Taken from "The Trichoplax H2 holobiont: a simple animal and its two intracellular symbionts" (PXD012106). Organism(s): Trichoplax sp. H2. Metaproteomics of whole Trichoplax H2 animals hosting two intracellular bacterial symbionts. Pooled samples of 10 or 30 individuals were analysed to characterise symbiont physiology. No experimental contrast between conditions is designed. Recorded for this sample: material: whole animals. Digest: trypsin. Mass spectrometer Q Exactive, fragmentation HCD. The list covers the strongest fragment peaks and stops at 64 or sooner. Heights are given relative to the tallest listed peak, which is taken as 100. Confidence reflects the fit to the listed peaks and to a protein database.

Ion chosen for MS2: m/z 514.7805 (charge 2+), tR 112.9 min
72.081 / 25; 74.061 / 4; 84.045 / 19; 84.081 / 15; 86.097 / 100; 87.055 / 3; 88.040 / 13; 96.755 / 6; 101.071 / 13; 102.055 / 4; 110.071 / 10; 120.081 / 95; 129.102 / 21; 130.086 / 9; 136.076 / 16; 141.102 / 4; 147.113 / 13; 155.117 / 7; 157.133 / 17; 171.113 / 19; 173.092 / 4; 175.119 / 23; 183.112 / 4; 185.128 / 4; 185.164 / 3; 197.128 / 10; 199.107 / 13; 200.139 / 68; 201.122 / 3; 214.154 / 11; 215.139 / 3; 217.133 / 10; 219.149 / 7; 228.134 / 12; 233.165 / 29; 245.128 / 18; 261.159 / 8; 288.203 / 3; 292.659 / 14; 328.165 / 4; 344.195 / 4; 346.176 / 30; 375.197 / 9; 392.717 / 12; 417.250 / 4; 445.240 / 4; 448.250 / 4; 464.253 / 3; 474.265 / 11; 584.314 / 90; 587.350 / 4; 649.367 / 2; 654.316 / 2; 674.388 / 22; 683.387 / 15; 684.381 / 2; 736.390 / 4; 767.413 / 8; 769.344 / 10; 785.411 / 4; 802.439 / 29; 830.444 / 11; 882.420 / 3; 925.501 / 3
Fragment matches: {"120.081": "imm F", "584.314": "y5+", "346.176": "b3+", "72.081": "imm V", "175.119": "y1+", "84.045": "imm Q-NH3", "171.113": "a2+", "683.387": "y6+", "292.659": "y5++", "199.107": "b2+", "101.071": "imm Q", "830.444": "y7+", "417.250": "a4+", "328.165": "b3-H2O+", "445.240": "b4+", "344.195": "internal PFV", "74.061": "a1+", "464.253": "y8++"}
Shortlist: {"TPFVPQSPR": 0.99}
Mods: none
Molecular formula: C47H73N13O13
Calculated monoisotopic mass: 1027.5451 Da
Bonds covered: 5 of 8
Likely co-fragmented peptide: NIQSIVAER/2 at m/z 515.29, with b2+ 228.134, y3+ 375.197, y4+ 474.265, y5+ 587.350, y7+ 802.439